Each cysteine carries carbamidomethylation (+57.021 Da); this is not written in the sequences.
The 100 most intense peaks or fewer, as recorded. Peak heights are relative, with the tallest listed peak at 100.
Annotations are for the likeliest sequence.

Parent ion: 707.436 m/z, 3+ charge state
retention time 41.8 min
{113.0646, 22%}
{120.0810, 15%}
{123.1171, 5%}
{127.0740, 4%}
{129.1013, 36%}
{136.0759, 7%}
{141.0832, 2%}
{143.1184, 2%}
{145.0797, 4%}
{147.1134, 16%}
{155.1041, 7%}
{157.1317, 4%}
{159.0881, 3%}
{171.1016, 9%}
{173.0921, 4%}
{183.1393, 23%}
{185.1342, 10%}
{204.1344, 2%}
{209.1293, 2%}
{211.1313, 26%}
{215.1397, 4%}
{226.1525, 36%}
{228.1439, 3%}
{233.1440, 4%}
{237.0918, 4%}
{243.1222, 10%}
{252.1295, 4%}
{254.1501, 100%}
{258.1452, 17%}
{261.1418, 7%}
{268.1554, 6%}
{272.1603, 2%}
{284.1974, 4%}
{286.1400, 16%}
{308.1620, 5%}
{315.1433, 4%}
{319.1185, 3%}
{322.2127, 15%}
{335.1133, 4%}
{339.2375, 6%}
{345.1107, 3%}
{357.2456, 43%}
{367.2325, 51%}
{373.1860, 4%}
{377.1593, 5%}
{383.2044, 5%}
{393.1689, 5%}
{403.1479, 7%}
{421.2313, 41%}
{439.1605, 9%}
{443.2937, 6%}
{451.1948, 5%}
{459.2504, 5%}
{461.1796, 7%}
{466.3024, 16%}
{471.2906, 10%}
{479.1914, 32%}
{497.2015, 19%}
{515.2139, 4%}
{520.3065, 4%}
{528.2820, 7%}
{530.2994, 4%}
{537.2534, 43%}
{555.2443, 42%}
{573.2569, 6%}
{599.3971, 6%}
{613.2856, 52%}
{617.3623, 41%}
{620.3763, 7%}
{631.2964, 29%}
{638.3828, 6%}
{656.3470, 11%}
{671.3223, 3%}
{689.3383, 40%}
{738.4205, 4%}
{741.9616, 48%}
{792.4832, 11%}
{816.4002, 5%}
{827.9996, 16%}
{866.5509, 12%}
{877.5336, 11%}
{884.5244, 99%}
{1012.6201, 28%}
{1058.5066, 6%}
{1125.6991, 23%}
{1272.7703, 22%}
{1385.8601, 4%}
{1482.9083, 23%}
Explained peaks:
* 147.11 = y1
* 357.25 = y3
* 520.31 = y4
* 617.36 = y5
* 884.52 = y8
* 1012.62 = y9
* 1125.70 = y10
* 1272.77 = y11
* 1385.86 = y12
* 1482.91 = y13
* 741.96 = y13²⁺
* 792.48 = y14²⁺
* 828.00 = y15²⁺
* 877.53 = y16²⁺
* 254.15 = b2
* 367.23 = b3
* 466.30 = b4
* 638.38 = b6
* 129.10 = y1-H2O
* 620.38 = b6-H2O
* 226.15 = a2
* 339.24 = a3
* 173.09 = internal AT
* 272.16 = internal VAT
* 284.20 = internal LVA
* 528.28 = internal PGIPY
* 120.08 = immonium F
* 136.08 = immonium Y
Peptide candidates: {"(+26)-LNLVATPLFLKPGIPYPIK": "good, 85%"}
Calculated mass: 2119.2809 Da
Explained intensity: 51%
Bond coverage: 14 of 18
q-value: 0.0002
Organism: Homo sapiens
Order taken from the database: L1-N2, P12-I14, P17-I18

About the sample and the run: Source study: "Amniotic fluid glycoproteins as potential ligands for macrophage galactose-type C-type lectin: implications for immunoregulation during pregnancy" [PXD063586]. Organism(s): Homo sapiens. The sample: material: amniotic fluid. Digestion: trypsin. Measurements were performed with Orbitrap Exploris 480 as the instrument.